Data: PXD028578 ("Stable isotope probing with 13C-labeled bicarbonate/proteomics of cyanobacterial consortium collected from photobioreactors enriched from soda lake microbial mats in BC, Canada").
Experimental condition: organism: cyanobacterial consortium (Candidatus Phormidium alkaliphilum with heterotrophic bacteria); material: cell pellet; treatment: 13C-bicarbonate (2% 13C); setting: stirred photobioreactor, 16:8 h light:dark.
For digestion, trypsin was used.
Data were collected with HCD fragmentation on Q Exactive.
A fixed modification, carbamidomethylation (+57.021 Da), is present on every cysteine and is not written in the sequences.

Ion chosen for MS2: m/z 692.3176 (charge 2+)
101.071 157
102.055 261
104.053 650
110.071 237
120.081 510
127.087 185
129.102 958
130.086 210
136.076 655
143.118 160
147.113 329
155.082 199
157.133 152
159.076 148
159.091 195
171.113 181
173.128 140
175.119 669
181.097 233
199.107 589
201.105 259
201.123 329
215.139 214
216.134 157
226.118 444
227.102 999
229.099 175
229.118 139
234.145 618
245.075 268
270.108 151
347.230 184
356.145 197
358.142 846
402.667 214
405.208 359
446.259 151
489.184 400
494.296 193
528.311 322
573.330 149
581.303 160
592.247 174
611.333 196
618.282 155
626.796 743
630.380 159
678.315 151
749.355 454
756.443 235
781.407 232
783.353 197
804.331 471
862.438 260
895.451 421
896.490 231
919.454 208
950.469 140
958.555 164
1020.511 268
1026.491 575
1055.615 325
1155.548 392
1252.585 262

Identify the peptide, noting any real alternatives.
1. MPEMNGTEFLSK - 99%

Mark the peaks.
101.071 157 ?
102.055 261 E immonium
104.053 650 M immonium
110.071 237 ?
120.081 510 F immonium
127.087 185 ?
129.102 958 y1-H2O+
130.086 210 y1-NH3+
136.076 655 ?
143.118 160 ?
147.113 329 y1+
155.082 199 ?
157.133 152 ?
159.076 148 ?
159.091 195 ?
171.113 181 ?
173.128 140 ?
175.119 669 ?
181.097 233 ?
199.107 589 ?
201.105 259 a2+
201.123 329 ?
215.139 214 ?
216.134 157 y2-H2O+
226.118 444 ?
227.102 999 ?
229.099 175 b2+
229.118 139 ?
234.145 618 y2+
245.075 268 ?
270.108 151 ?
347.230 184 y3+
356.145 197 ?
358.142 846 b3+
402.667 214 ?
405.208 359 ?
446.259 151 ?
489.184 400 b4+
494.296 193 y4+
528.311 322 ?
573.330 149 ?
581.303 160 ?
592.247 174 ?
611.333 196 ?
618.282 155 y11-NH3++
626.796 743 y11++
630.380 159 ?
678.315 151 ?
749.355 454 ?
756.443 235 ?
781.407 232 y7+
783.353 197 ?
804.331 471 ?
862.438 260 ?
895.451 421 y8+
896.490 231 ?
919.454 208 ?
950.469 140 ?
958.555 164 ?
1020.511 268 ?
1026.491 575 y9+
1055.615 325 ?
1155.548 392 ?
1252.585 262 y11+